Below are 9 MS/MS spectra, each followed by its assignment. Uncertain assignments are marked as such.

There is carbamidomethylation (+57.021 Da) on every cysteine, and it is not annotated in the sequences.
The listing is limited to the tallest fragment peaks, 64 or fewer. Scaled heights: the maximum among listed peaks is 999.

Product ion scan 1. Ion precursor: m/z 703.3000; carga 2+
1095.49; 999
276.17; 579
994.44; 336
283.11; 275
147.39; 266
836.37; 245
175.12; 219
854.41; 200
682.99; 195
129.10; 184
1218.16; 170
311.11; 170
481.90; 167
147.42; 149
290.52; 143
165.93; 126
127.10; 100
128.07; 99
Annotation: 175.12 y1 +R; 276.17 y2 +T; 836.37 y7; 994.44 y9 +GT; 1095.49 y10 +T; 311.11 b2 +M(ox)Y; 283.11 a2
Possible identities:
#1 M(ox)YTGTSTEQDTR [high]
PTMs: oxidation on M1 | Molecular formula: C55H88N16O25S | Theoretical neutral mass: 1404.5827 Da | Share of listed intensity explained: 61%

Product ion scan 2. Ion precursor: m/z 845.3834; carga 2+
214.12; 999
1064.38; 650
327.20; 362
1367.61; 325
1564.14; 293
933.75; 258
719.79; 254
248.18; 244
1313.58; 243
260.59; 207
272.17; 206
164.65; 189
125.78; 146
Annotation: 1064.38 y9; 214.12 b2 +(carb)-AV; 327.20 b3 +L; 1313.58 b11
Possible identities:
#1 (carb)-AVLWLDQEADEDDK [low]

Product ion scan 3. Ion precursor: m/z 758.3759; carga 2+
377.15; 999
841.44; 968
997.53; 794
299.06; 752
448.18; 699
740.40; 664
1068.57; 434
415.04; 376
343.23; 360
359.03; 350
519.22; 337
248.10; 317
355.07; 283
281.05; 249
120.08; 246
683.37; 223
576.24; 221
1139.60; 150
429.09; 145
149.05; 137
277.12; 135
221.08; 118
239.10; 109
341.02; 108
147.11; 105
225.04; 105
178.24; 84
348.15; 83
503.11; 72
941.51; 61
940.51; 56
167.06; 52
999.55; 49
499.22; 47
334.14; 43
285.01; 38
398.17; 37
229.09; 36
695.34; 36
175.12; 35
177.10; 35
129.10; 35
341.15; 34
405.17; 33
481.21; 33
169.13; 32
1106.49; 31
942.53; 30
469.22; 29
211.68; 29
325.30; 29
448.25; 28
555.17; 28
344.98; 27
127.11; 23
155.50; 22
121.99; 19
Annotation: 147.11 y1 +K; 343.23 y3 +PV; 683.37 y7; 740.40 y8 +G; 841.44 y9 +T; 940.51 y10 +V; 997.53 y11 +G; 1068.57 y12 +A; 1139.60 y13 +A; 248.10 b2 +(carb)-GF; 377.15 b3 +E; 448.18 b4 +A; 519.22 b5 +A; 576.24 b6 +G; 129.10 y1-H2O; 277.12 int. FE; 341.15 int. PGGE; 348.15 int. FEA; 120.08 imm F; 941.51 y10 M+1
Possible identities:
#1 (carb)-GFEAAGVTGPGGEPVK [high]
PTMs: carbamylation on the N-terminus | Molecular formula: C66H102N18O23 | Theoretical neutral mass: 1514.7365 Da | Share of listed intensity explained: 65% | From protein: Y-box factor homolog isoform X1 (LOC113495753, A0A7E5VQ94)

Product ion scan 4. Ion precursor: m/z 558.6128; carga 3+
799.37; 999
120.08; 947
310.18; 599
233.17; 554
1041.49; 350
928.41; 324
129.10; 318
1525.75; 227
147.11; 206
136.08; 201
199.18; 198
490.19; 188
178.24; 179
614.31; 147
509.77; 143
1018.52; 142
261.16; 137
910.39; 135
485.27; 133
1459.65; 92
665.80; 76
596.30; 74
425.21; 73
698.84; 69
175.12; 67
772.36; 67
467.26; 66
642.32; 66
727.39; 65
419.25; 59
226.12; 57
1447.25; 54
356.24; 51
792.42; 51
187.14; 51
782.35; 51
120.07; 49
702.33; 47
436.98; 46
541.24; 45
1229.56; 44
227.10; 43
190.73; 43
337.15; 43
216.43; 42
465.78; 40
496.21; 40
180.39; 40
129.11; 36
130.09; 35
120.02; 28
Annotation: 147.11 y1 +K; 310.18 y2 +Y; 425.21 y3 +D; 799.37 y6 +PNY; 928.41 y7 +E; 1041.49 y8 +L; 642.32 y10 2+ +NK; 1525.75 y12 +LE; 261.16 b2 +FL; 129.10 y1-H2O; 130.09 y1-NH3; 910.39 y7-H2O; 233.17 a2; 227.10 int. EP; 485.27 int. LENK; 490.19 int. PNYD; 120.08 imm F; 136.08 imm Y
Possible identities:
#1 FLENKLEPNYDYK via the M+1 peak [very high]
PTMs: none | Molecular formula: C78H113N17O24 | Theoretical neutral mass: 1671.8144 Da | Share of listed intensity explained: 71% | From protein: Interaptin-like (LOC113497557, A0A7E5VX85)

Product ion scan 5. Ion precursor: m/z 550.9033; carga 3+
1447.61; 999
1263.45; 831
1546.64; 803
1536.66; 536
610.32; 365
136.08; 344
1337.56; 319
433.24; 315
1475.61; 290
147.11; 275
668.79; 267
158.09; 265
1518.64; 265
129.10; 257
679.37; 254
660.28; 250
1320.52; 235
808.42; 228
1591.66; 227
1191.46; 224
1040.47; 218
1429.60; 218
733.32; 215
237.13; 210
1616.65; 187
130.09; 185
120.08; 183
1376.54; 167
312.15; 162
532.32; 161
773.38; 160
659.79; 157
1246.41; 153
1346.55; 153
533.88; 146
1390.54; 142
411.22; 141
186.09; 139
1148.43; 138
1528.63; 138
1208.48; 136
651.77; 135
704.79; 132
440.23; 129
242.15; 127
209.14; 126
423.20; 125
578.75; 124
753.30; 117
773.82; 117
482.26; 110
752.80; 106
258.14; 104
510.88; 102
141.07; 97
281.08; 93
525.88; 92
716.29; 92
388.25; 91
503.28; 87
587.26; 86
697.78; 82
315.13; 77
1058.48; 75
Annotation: 147.11 y1 +K; 388.25 y3 +LQ; 503.28 y4 +D; 587.26 y9 2+; 668.79 y10 2+ +Y; 733.32 y11 2+ +E; 1536.66 y12 +A; 186.09 b2 +NA; 315.13 b3 +E; 1148.43 b9; 1263.45 b10 +D; 1376.54 b11 +L; 129.10 y1-H2O; 130.09 y1-NH3; 258.14 y2-NH3; 578.75 y9-NH3 2+; 659.79 y10-H2O 2+; 660.28 y10-NH3 2+; 1447.61 y11-H2O; 1518.64 y12-H2O; 1246.41 b10-NH3; 158.09 a2; 242.15 int. LQ; 120.08 imm F; 136.08 imm Y
Possible identities:
#1 NAEYDQFLEDLQK with a calcium ion in place of two protons (+37.947 Da) (unlocalised) [high]

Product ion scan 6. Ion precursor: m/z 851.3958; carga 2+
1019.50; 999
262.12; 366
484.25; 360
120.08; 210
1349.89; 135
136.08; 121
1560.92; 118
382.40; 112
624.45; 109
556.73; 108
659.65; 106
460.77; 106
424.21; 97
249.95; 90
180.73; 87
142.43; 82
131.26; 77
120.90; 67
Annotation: 484.25 y4; 1019.50 y8; 262.12 b2 +FN; 120.08 imm F; 136.08 imm Y
Possible identities:
#1 FNFGSEPFQYPPDR via the M+1 peak [low]

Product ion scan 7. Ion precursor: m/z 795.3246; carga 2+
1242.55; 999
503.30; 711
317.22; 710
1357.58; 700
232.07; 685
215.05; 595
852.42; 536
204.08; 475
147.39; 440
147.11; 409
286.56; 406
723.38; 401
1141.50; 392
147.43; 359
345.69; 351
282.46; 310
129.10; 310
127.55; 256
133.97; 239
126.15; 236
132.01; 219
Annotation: 147.11 y1 +K; 317.22 y3 +GL; 503.30 y4 +W; 723.38 y6 +GY; 852.42 y7 +E; 1141.50 y9 +CE; 1242.55 y10 +T; 1357.58 y11 +D; 232.07 b2 +AC; 129.10 y1-H2O; 204.08 a2
Possible identities:
#1 ACDTCEEGYWGLK via the M+1 peak [very high]
PTMs: only the fixed ones | Molecular formula: C67H97N17O24S2 | Theoretical neutral mass: 1587.6334 Da | Share of listed intensity explained: 65% | From protein: Laminin subunit alpha-1-like (LOC113501373, A0A7E5WDP4)

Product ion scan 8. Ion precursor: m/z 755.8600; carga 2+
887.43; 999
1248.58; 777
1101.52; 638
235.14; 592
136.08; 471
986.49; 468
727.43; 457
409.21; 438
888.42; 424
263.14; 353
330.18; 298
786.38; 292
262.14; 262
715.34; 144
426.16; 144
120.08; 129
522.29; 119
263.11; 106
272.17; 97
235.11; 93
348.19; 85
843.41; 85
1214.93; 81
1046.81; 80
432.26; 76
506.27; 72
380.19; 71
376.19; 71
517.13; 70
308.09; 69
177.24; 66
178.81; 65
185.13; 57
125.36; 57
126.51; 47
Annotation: 432.26 y4; 715.34 y7 +D(-h2o)GE; 786.38 y8 +A; 887.43 y9 +T; 986.49 y10 +V; 1101.52 y11 +D; 1248.58 y12 +F; 263.14 b2 +VY; 235.14 a2; 235.11 int. FD-CO; 263.11 int. FD; 426.16 int. YFD; 120.08 imm F; 136.08 imm Y
Possible identities:
#1 VYFDVTAD(-h2o)GESLGR [low]
#2 VYFDVTADGE(-h2o)SLGR [very low]
#3 VYFDVTADGES(-h2o)LGR [very low]
The doubt is over which residue is modified.
From protein: Peptidyl-prolyl cis-trans isomerase (LOC113501931, A0A7E5WEB6)

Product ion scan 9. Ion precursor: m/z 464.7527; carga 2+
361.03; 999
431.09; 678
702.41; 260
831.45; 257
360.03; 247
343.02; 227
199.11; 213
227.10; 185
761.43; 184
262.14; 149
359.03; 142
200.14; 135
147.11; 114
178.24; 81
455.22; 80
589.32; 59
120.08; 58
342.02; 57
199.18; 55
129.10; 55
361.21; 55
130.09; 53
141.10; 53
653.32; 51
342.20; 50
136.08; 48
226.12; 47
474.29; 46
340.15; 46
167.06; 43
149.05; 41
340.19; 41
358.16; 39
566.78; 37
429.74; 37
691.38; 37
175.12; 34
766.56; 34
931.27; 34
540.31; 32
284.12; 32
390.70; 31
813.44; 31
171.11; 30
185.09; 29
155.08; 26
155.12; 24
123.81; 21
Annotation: 147.11 y1 +K; 262.14 y2 +D; 361.21 y3 +V; 474.29 y4 +L; 589.32 y5 +D; 702.41 y6 +I; 831.45 y7 +E; 227.10 b2 +PE; 340.19 b3 +I; 455.22 b4 +D; 129.10 y1-H2O; 130.09 y1-NH3; 813.44 y7-H2O; 199.11 a2; 342.20 int. IDL; 358.16 int. EID
Possible identities:
#1 PEIDLVDK [very high]
PTMs: none | Molecular formula: C41H69N9O15 | Theoretical neutral mass: 927.4913 Da | Share of listed intensity explained: 32%

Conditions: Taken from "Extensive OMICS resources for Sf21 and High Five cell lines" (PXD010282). Species in the dataset: Spodoptera frugiperda and Trichoplusia ni. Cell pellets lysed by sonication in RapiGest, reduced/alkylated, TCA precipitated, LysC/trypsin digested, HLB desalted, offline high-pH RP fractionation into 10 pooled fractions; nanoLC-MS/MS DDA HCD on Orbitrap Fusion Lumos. The peptides come from proteins digested with trypsin. Fragment peaks have been charge-reduced to 1+ wherever their charge could be determined.